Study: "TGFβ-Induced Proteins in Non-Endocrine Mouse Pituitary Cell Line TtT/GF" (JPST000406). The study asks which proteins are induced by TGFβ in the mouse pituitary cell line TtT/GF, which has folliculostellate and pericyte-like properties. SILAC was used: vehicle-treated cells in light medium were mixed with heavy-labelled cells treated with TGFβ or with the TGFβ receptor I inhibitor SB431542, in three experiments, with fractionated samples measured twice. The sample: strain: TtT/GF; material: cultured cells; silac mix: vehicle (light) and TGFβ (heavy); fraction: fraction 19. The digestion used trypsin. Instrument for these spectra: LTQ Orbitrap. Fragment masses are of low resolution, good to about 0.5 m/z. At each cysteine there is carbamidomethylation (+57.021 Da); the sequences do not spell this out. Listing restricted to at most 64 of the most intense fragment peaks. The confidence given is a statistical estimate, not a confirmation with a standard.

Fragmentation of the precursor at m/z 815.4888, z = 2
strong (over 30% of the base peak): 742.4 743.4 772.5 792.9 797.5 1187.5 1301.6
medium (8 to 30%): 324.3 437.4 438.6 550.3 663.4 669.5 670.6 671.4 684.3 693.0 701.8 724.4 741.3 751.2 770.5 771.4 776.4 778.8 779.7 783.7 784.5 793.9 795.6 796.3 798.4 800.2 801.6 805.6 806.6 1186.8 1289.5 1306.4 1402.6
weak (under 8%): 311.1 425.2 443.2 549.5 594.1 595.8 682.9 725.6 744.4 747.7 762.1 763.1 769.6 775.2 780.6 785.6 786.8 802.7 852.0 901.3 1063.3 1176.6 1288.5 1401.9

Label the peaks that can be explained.
550.3 y5, 663.4 y6, 776.4 y7, 438.6 y8(2+), 1187.5 y11, 594.1 y11(2+), 1301.6 y12, 1402.6 y13, 701.8 y13(2+), 443.2 b4, 311.1 b3-H2O, 1063.3 b10-NH3, 1288.5 b12-H2O, 1289.5 b12-NH3, 806.6 prec-H2O(2+)

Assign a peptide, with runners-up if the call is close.
NLTNPNTVIILIGNK[Label:13C(6)]
Confidence in the match: firm
Runners-up: none in contention